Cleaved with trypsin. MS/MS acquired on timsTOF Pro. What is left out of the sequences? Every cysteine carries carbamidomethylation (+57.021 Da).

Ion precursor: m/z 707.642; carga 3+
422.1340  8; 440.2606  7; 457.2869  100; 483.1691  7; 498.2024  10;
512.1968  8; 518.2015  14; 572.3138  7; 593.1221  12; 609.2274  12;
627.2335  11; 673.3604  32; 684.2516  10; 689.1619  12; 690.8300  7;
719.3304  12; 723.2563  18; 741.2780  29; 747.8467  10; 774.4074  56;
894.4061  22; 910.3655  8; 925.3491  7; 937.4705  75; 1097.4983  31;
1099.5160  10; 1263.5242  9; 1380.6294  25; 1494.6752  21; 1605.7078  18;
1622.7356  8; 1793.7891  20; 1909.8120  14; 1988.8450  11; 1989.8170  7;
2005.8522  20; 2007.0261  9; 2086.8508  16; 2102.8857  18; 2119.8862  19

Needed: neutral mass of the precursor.
Take the m/z, subtract 1.00728, multiply what remains by 3, and you get 2119.904 Da.

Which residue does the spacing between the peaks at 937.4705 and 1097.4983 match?
A gap of 160.0278 fits cysteine (C) with carbamidomethylation, residue mass 160.0306.

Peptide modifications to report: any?
No modifications to list.

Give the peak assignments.
* 457.2869 = y4
* 572.3138 = y5 +D
* 673.3604 = y6 +T
* 774.4074 = y7 +T
* 937.4705 = y8 +Y
* 1097.4983 = y9 +C
* 1380.6294 = y11 +PW
* 719.3304 = y12 2+ +G
* 1494.6752 = y13 +G
* 747.8467 = y13 2+
* 1622.7356 = y14 +Q
* 1909.8120 = y17 +DGD
* 627.2335 = b6
* 684.2516 = b7 +G
* 741.2780 = b8 +G
* 440.2606 = y4-NH3
* 1605.7078 = y14-NH3
* 1988.8450 = y18-H2O
* 1989.8170 = y18-NH3
* 609.2274 = b6-H2O

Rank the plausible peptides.
NPDGDQGGPWCYTTDPGKR
Posterior probability: 99%
Other candidates: none close

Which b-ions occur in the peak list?
b6, b7 and b8.